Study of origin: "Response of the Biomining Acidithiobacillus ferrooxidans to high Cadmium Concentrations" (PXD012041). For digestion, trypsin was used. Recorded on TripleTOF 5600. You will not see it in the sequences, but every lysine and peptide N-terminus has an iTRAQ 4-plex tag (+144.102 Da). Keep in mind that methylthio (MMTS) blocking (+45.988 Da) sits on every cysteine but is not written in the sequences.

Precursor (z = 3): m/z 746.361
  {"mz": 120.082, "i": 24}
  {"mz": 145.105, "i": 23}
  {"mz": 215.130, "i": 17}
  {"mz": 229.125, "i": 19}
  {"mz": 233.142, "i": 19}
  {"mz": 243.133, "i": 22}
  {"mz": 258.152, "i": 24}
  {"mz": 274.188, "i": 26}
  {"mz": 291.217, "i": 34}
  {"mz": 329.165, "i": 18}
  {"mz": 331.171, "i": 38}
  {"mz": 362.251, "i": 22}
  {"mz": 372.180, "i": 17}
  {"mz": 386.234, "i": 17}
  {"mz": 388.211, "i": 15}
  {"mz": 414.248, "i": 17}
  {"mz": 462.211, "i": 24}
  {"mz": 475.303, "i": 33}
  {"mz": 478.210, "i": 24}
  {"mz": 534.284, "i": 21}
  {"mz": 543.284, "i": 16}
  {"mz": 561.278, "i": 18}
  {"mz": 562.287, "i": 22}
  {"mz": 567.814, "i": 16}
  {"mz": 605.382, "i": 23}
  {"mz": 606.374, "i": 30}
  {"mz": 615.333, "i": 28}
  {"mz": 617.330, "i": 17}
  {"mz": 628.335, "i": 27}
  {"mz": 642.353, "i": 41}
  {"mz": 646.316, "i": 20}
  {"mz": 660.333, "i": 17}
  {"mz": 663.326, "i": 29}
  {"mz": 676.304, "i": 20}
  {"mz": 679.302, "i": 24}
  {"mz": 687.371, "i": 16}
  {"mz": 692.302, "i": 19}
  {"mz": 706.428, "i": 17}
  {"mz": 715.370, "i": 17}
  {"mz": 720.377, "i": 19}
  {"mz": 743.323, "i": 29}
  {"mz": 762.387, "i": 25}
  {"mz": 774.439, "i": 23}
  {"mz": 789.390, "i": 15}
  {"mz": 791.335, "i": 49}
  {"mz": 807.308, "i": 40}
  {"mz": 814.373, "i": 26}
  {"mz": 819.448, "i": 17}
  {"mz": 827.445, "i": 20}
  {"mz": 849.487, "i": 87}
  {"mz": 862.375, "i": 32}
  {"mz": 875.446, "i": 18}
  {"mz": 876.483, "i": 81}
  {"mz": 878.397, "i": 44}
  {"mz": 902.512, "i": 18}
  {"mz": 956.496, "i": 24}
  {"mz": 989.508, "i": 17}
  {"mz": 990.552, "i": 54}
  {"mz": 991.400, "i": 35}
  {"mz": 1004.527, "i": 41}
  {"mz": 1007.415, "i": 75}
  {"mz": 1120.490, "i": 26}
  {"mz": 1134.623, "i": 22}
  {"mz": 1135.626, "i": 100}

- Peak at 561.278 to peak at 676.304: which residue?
  The separation is 115.026, consistent with aspartate (D) at residue mass 115.027.

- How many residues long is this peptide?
  Peptide length = 18 residues.

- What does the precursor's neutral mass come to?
  Using (m/z − 1.00728) × 3, the mass is 2236.061 Da.

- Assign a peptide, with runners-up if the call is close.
  ADMVDDAELLELVEM(ox)EVR, very strong, 98%

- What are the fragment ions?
  y2 274.188
b2 331.171
b3 462.211
b4 561.278
b5 676.304
y5 679.302
b6 791.335
b7 862.375
y8-64 956.496
b8 991.400